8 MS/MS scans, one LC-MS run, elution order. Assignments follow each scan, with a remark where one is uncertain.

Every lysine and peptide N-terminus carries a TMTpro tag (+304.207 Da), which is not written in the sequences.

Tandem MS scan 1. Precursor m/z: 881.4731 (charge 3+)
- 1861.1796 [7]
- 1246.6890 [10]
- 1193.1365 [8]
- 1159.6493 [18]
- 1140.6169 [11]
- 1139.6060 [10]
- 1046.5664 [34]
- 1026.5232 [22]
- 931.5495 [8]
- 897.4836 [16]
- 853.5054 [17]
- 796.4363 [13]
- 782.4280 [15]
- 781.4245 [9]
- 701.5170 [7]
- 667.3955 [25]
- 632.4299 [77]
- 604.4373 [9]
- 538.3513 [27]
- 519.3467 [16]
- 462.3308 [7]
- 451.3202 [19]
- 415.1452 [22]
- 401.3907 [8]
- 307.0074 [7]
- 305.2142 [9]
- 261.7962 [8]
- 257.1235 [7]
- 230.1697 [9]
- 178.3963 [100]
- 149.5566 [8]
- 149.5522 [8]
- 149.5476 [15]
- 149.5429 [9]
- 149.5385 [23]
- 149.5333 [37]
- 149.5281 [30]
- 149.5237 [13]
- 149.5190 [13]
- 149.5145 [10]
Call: TILPSDDLSQQLETEESK isolated at M+1
Chance of being right: 99%
Chemical formula: C101[13C]14H191N23[15N]4O42; Matched intensity: 49%; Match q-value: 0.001; Order not fixed by the main ion series: T1-I2, P4-D6
Explained peaks:
- 1861.1796 [7] (?)
- 1246.6890 [10] (b9)
- 1193.1365 [8] (?)
- 1159.6493 [18] (b8)
- 1140.6169 [11] (y7 iso1)
- 1139.6060 [10] (y7)
- 1046.5664 [34] (b7)
- 1026.5232 [22] (y6)
- 931.5495 [8] (b6)
- 897.4836 [16] (y5)
- 853.5054 [17] (?)
- 796.4363 [13] (y4)
- 782.4280 [15] (?)
- 781.4245 [9] (?)
- 701.5170 [7] (?)
- 667.3955 [25] (y3)
- 632.4299 [77] (b3)
- 604.4373 [9] (a3)
- 538.3513 [27] (y2)
- 519.3467 [16] (b2)
- 462.3308 [7] (?)
- 451.3202 [19] (y1)
- 415.1452 [22] (PSDD internal)
- 401.3907 [8] (?)
- 307.0074 [7] (?)
- 305.2142 [9] (tag ion)
- 261.7962 [8] (?)
- 257.1235 [7] (QQ internal)
- 230.1697 [9] (?)
- 178.3963 [100] (?)
- 149.5566 [8] (?)
- 149.5522 [8] (?)
- 149.5476 [15] (?)
- 149.5429 [9] (?)
- 149.5385 [23] (?)
- 149.5333 [37] (?)
- 149.5281 [30] (?)
- 149.5237 [13] (?)
- 149.5190 [13] (?)
- 149.5145 [10] (?)

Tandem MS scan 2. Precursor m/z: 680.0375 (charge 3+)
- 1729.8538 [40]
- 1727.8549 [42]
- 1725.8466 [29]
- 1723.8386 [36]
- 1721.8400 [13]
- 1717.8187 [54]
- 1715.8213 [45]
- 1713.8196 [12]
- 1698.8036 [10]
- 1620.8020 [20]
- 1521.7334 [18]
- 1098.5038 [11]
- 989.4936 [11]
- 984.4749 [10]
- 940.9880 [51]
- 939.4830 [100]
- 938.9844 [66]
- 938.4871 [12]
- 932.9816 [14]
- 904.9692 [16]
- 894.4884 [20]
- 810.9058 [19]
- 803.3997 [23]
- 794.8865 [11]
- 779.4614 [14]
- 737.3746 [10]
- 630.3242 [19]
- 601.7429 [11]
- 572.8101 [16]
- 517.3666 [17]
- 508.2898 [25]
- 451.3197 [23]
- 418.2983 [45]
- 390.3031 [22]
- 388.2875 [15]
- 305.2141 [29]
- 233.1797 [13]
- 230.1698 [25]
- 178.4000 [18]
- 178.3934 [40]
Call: IVFDDEVSIENK plus a sodium ion in place of a proton (+21.982 Da), site not determined
Chance of being right: 90%
Explained peaks:
- 1729.8538 [40] (?)
- 1727.8549 [42] (?)
- 1725.8466 [29] (?)
- 1723.8386 [36] (?)
- 1721.8400 [13] (?)
- 1717.8187 [54] (?)
- 1715.8213 [45] (?)
- 1713.8196 [12] (?)
- 1698.8036 [10] (?)
- 1620.8020 [20] (y11)
- 1521.7334 [18] (y10)
- 1098.5038 [11] (?)
- 989.4936 [11] (?)
- 984.4749 [10] (?)
- 940.9880 [51] (?)
- 939.4830 [100] (?)
- 938.9844 [66] (?)
- 938.4871 [12] (?)
- 932.9816 [14] (?)
- 904.9692 [16] (?)
- 894.4884 [20] (b5)
- 810.9058 [19] (y11++)
- 803.3997 [23] (?)
- 794.8865 [11] (?)
- 779.4614 [14] (b4)
- 737.3746 [10] (?)
- 630.3242 [19] (y8++)
- 601.7429 [11] (?)
- 572.8101 [16] (y7++)
- 517.3666 [17] (b2)
- 508.2898 [25] (y6++)
- 451.3197 [23] (y1)
- 418.2983 [45] (b1)
- 390.3031 [22] (a1)
- 388.2875 [15] (?)
- 305.2141 [29] (tag ion)
- 233.1797 [13] (?)
- 230.1698 [25] (?)
- 178.4000 [18] (?)
- 178.3934 [40] (?)

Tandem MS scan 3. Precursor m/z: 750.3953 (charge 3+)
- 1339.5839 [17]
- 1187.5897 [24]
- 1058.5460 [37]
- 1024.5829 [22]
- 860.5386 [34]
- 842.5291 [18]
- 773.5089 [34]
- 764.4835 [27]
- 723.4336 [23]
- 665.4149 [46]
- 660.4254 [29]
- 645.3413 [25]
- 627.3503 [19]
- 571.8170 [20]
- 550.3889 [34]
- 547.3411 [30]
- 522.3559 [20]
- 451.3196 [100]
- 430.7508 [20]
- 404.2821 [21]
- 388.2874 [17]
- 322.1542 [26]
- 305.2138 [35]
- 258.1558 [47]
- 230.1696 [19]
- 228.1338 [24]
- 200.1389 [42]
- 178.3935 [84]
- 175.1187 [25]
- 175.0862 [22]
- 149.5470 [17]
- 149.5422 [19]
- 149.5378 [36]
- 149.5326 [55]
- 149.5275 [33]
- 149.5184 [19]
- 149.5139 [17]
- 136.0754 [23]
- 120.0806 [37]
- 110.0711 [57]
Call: LEILSHEGSVVETIDM[Oxidation]R isolated at M+1
Chance of being right: 50%
Explained peaks:
- 1339.5839 [17] (?)
- 1187.5897 [24] (y11-CH4SO)
- 1058.5460 [37] (y10-CH4SO)
- 1024.5829 [22] (?)
- 860.5386 [34] (b5)
- 842.5291 [18] (b5-H2O)
- 773.5089 [34] (b4)
- 764.4835 [27] (?)
- 723.4336 [23] (?)
- 665.4149 [46] (?)
- 660.4254 [29] (b3)
- 645.3413 [25] (?)
- 627.3503 [19] (?)
- 571.8170 [20] (?)
- 550.3889 [34] (?)
- 547.3411 [30] (b2)
- 522.3559 [20] (?)
- 451.3196 [100] (?)
- 430.7508 [20] (?)
- 404.2821 [21] (?)
- 388.2874 [17] (?)
- 322.1542 [26] (y2)
- 305.2138 [35] (tag ion)
- 258.1558 [47] (y2-CH4SO)
- 230.1696 [19] (?)
- 228.1338 [24] (?)
- 200.1389 [42] (?)
- 178.3935 [84] (?)
- 175.1187 [25] (y1)
- 175.0862 [22] (?)
- 149.5470 [17] (?)
- 149.5422 [19] (?)
- 149.5378 [36] (?)
- 149.5326 [55] (?)
- 149.5275 [33] (?)
- 149.5184 [19] (?)
- 149.5139 [17] (?)
- 136.0754 [23] (?)
- 120.0806 [37] (?)
- 110.0711 [57] (H immonium)

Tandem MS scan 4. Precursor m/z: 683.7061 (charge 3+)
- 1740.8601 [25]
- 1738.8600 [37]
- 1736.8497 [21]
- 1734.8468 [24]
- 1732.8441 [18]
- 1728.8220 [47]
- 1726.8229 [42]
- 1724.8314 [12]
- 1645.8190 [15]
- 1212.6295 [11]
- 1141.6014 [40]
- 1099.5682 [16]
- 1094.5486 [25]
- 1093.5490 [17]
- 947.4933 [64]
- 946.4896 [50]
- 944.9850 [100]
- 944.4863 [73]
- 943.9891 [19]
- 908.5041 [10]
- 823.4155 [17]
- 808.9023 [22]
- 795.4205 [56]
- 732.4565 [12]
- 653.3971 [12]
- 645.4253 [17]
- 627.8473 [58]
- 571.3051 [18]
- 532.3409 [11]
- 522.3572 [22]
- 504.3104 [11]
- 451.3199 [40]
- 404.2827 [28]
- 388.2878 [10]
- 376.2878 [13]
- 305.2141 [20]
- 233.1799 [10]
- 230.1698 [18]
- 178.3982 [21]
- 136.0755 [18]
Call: no confident match

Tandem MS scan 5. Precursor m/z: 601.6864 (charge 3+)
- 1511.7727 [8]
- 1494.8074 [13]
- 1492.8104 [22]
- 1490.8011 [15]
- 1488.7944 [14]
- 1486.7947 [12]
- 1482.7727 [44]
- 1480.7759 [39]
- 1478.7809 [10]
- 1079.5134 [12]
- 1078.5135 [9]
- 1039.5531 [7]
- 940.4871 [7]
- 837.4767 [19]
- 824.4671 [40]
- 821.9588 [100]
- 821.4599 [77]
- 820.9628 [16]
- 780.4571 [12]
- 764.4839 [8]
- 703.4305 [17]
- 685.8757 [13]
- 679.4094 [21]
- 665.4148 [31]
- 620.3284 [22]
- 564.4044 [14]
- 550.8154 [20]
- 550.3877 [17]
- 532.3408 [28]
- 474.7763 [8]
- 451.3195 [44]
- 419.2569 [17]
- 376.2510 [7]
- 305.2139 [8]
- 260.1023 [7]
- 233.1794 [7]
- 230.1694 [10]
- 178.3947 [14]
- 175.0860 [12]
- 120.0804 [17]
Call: AVLDQITGDLK with a sodium ion in place of a proton (+21.982 Da); the site is not settled
Chance of being right: 40%
Explained peaks:
- 1511.7727 [8] (?)
- 1494.8074 [13] (?)
- 1492.8104 [22] (?)
- 1490.8011 [15] (?)
- 1488.7944 [14] (?)
- 1486.7947 [12] (?)
- 1482.7727 [44] (?)
- 1480.7759 [39] (?)
- 1478.7809 [10] (?)
- 1079.5134 [12] (?)
- 1078.5135 [9] (?)
- 1039.5531 [7] (?)
- 940.4871 [7] (?)
- 837.4767 [19] (?)
- 824.4671 [40] (?)
- 821.9588 [100] (?)
- 821.4599 [77] (?)
- 820.9628 [16] (?)
- 780.4571 [12] (?)
- 764.4839 [8] (?)
- 703.4305 [17] (b4)
- 685.8757 [13] (?)
- 679.4094 [21] (?)
- 665.4148 [31] (?)
- 620.3284 [22] (?)
- 564.4044 [14] (y2)
- 550.8154 [20] (y7++)
- 550.3877 [17] (?)
- 532.3408 [28] (?)
- 474.7763 [8] (?)
- 451.3195 [44] (y1)
- 419.2569 [17] (?)
- 376.2510 [7] (b1)
- 305.2139 [8] (tag ion)
- 260.1023 [7] (?)
- 233.1794 [7] (?)
- 230.1694 [10] (?)
- 178.3947 [14] (?)
- 175.0860 [12] (?)
- 120.0804 [17] (?)

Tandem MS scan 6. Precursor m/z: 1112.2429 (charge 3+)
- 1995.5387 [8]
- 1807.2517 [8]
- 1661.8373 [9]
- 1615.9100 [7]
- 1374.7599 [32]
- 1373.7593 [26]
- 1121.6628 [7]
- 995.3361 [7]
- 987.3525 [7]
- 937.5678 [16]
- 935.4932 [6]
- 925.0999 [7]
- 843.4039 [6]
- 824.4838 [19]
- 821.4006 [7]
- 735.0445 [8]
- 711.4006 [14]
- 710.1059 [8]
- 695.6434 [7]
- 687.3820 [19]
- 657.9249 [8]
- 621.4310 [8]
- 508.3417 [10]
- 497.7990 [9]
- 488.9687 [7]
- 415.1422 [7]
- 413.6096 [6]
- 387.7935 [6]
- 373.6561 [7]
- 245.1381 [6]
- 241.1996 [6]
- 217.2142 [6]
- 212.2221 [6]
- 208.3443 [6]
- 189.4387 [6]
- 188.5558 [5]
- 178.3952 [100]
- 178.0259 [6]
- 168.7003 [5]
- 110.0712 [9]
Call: ASFTLIGSSSFEEYHPPNDESLLGK isolated at M+1
Chance of being right: 90%
Chemical formula: C138[13C]14H231N31[15N]4O48; Matched intensity: 34%; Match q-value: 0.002; Order not fixed by the main ion series: A1-T4, G7-H15, P16-L22, G24-K25
Explained peaks:
- 1995.5387 [8] (?)
- 1807.2517 [8] (?)
- 1661.8373 [9] (?)
- 1615.9100 [7] (?)
- 1374.7599 [32] (y10 iso1)
- 1373.7593 [26] (y10)
- 1121.6628 [7] (?)
- 995.3361 [7] (?)
- 987.3525 [7] (?)
- 937.5678 [16] (b6)
- 935.4932 [6] (?)
- 925.0999 [7] (?)
- 843.4039 [6] (?)
- 824.4838 [19] (b5)
- 821.4006 [7] (?)
- 735.0445 [8] (?)
- 711.4006 [14] (b4)
- 710.1059 [8] (?)
- 695.6434 [7] (?)
- 687.3820 [19] (y10++)
- 657.9249 [8] (?)
- 621.4310 [8] (y3)
- 508.3417 [10] (y2)
- 497.7990 [9] (?)
- 488.9687 [7] (?)
- 415.1422 [7] (?)
- 413.6096 [6] (?)
- 387.7935 [6] (?)
- 373.6561 [7] (?)
- 245.1381 [6] (?)
- 241.1996 [6] (?)
- 217.2142 [6] (?)
- 212.2221 [6] (?)
- 208.3443 [6] (?)
- 189.4387 [6] (?)
- 188.5558 [5] (?)
- 178.3952 [100] (?)
- 178.0259 [6] (?)
- 168.7003 [5] (?)
- 110.0712 [9] (H immonium)

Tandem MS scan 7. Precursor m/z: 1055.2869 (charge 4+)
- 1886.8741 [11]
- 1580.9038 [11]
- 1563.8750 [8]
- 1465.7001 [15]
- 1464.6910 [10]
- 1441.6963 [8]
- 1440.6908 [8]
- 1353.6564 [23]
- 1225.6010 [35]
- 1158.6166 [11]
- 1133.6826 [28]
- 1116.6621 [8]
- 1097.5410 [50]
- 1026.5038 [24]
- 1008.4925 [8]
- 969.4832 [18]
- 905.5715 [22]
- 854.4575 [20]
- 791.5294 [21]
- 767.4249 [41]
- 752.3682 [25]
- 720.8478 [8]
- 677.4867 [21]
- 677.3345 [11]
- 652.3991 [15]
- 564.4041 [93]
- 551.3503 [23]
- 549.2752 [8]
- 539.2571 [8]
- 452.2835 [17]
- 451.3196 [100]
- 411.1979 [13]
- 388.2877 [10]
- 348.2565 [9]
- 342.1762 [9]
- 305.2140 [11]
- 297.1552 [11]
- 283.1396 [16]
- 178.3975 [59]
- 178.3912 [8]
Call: FVTDSN[Deamidated]GAQQSTTENPGQQQNVFSNVDLNNLLK isolated at M+1
Chance of being right: 90%
Chemical formula: C168[13C]14H288N46[15N]4O64; Matched intensity: 77%; Order not fixed by the main ion series: T12-V22, F23-V26, D27-L28
Explained peaks:
- 1886.8741 [11] (?)
- 1580.9038 [11] (y11)
- 1563.8750 [8] (y11-NH3)
- 1465.7001 [15] (?)
- 1464.6910 [10] (?)
- 1441.6963 [8] (b11 iso1)
- 1440.6908 [8] (b11)
- 1353.6564 [23] (b10)
- 1225.6010 [35] (b9)
- 1158.6166 [11] (?)
- 1133.6826 [28] (y7)
- 1116.6621 [8] (y7-NH3)
- 1097.5410 [50] (b8)
- 1026.5038 [24] (b7)
- 1008.4925 [8] (b7-H2O)
- 969.4832 [18] (b6)
- 905.5715 [22] (y5)
- 854.4575 [20] (b5)
- 791.5294 [21] (y4)
- 767.4249 [41] (b4)
- 752.3682 [25] (?)
- 720.8478 [8] (?)
- 677.4867 [21] (y3)
- 677.3345 [11] (?)
- 652.3991 [15] (b3)
- 564.4041 [93] (y2)
- 551.3503 [23] (b2)
- 549.2752 [8] (?)
- 539.2571 [8] (PGQQQ internal)
- 452.2835 [17] (b1)
- 451.3196 [100] (y1)
- 411.1979 [13] (PGQQ internal)
- 388.2877 [10] (?)
- 348.2565 [9] (?)
- 342.1762 [9] (QNV internal)
- 305.2140 [11] (tag ion)
- 297.1552 [11] (?)
- 283.1396 [16] (PGQ internal)
- 178.3975 [59] (?)
- 178.3912 [8] (?)

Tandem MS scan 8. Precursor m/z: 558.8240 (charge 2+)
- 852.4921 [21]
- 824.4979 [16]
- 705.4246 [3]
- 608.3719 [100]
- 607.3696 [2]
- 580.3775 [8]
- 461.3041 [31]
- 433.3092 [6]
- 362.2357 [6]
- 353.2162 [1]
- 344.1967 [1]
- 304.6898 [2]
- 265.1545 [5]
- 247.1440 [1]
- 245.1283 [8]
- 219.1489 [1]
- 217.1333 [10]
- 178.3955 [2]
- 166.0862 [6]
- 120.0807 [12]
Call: GVFPFVF
Chance of being right: 99%
Chemical formula: C52[13C]7H82N8[15N]2O11; Matched intensity: 97%; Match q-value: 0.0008; Order not fixed by the main ion series: none
Explained peaks:
- 852.4921 [21] (b5)
- 824.4979 [16] (a5)
- 705.4246 [3] (b4)
- 608.3719 [100] (b3)
- 607.3696 [2] (?)
- 580.3775 [8] (a3)
- 461.3041 [31] (b2)
- 433.3092 [6] (a2)
- 362.2357 [6] (b1)
- 353.2162 [1] (?)
- 344.1967 [1] (VFP internal)
- 304.6898 [2] (?)
- 265.1545 [5] (y2)
- 247.1440 [1] (y2-H2O)
- 245.1283 [8] (FP internal)
- 219.1489 [1] (?)
- 217.1333 [10] (FP-CO internal)
- 178.3955 [2] (?)
- 166.0862 [6] (y1)
- 120.0807 [12] (F immonium)

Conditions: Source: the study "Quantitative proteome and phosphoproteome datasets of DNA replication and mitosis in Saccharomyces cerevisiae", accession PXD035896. The sample was prepared from Saccharomyces cerevisiae. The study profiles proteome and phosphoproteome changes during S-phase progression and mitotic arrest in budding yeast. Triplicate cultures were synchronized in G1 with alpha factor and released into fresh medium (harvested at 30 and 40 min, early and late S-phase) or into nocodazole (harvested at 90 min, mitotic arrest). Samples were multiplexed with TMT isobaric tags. Experimental condition: strain: W303; material: cells; genotype: wild type; medium: YEPD (yeast extract, peptone, glucose); method: TMT isobaric labelling. Protease: trypsin. Peptide fragmentation: HCD.